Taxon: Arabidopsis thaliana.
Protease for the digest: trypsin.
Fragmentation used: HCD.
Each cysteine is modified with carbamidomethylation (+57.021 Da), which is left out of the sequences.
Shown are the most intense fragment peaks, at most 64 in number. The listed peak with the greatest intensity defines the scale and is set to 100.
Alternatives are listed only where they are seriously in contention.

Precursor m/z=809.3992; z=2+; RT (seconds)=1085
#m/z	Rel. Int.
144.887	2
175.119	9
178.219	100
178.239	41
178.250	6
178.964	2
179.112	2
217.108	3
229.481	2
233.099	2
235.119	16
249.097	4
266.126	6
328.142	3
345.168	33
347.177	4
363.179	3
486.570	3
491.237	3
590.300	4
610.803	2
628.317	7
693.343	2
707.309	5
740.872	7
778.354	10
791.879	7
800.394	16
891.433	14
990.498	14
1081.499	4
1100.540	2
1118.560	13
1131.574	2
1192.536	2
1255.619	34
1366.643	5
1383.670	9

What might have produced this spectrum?
HPQHQVIASCGLDR
P(correct): 99%

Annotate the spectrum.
[(175.119, "y1"), (217.108, "b2-18"), (235.119, "b2"), (266.126, "QH internal"), (345.168, "b3-18"), (363.179, "b3"), (491.237, "PQHQ internal"), (590.300, "PQHQV internal"), (628.317, "y11^2"), (707.309, "y6"), (740.872, "y13^2"), (778.354, "y7"), (800.394, "prec-18^2"), (891.433, "y8"), (990.498, "y9"), (1100.540, "y10-18"), (1118.560, "y10"), (1255.619, "y11"), (1366.643, "y12-17"), (1383.670, "y12")]